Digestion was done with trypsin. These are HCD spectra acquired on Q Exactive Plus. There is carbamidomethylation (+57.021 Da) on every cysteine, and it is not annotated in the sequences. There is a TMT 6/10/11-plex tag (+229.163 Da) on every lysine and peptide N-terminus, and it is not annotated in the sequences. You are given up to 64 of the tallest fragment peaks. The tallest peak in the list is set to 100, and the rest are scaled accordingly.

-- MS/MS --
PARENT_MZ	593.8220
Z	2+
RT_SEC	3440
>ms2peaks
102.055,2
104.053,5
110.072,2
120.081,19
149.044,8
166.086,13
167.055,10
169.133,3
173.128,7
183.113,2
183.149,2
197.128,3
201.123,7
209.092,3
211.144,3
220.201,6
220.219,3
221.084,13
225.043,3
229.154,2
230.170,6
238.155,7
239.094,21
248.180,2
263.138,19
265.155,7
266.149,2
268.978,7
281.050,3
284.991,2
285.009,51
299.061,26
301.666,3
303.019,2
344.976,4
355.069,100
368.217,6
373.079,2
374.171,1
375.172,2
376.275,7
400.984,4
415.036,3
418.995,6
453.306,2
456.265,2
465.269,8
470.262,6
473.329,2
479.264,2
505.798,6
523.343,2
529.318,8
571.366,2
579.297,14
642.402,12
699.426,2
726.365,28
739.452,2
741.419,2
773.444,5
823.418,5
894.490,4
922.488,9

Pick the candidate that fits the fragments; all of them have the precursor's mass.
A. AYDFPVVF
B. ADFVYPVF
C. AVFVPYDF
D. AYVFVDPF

It is A, AYDFPVVF.

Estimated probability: 98%
Assigned peaks:
b4+	726.365
F immonium	120.081
b3+	579.297
y1+	166.086
b6+	922.488
y2+	265.155
cleaved tag	230.170
b5+	823.418
a6+	894.490